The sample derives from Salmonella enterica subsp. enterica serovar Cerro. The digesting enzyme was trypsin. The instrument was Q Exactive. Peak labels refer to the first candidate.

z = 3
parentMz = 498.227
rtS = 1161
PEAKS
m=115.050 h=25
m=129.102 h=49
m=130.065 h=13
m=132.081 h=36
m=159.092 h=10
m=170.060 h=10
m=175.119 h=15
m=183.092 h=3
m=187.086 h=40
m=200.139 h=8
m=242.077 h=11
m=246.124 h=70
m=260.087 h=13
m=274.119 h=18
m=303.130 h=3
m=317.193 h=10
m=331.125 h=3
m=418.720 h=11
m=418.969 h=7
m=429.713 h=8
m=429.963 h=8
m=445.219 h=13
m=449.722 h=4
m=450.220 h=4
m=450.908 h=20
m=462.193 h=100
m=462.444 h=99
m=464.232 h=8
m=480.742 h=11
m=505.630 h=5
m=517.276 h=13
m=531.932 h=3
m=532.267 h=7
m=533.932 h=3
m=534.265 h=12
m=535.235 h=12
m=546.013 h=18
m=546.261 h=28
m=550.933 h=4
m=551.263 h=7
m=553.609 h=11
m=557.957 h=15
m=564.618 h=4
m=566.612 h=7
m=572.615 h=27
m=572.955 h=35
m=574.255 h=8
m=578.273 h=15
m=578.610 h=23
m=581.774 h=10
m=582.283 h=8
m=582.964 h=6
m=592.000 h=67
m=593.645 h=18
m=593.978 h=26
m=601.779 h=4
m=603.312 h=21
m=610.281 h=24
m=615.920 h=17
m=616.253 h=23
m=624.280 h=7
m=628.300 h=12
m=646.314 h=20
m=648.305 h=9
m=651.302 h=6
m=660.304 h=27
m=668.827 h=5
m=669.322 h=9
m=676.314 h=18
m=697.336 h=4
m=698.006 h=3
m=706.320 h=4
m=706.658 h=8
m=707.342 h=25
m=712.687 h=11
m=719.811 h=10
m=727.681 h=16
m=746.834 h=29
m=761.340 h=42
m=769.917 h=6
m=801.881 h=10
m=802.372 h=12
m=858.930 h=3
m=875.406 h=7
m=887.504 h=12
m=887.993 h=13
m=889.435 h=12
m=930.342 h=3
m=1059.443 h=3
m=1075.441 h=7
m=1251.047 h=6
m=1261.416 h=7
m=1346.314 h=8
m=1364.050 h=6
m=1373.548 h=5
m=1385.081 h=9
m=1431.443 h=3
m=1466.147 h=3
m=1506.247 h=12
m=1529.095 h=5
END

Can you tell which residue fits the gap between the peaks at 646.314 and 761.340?
The gap comes to 115.026. The residue that fits is aspartate (D), residue mass 115.027.

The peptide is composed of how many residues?
The peptide has 14 residues.

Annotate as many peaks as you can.
246.124 -> a2 | 761.340 -> y7 | 746.834 -> parent^2 | 610.281 -> y12^2 | 646.314 -> y6 | 274.119 -> b2 | 175.119 -> y1 | 517.276 -> y5 | 445.219 -> y8^2 | 628.300 -> y6-H2O | 889.435 -> y8 | 480.742 -> y9^2 | 159.092 -> Imm-W | 581.774 -> y11^2 | 317.193 -> y3 | 601.779 -> y12-NH3^2

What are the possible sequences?
SWGSDAKDEAEAAR, almost certain

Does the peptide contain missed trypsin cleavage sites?
1, located after K7.

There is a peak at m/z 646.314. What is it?
Assignment for m/z 646.314: y6, i.e. the last 6 residues (EAEAAR), charge 1+.

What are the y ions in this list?
y1, y3, y5, y6, y7, y8, y9, y11 and y12.

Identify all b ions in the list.
b2.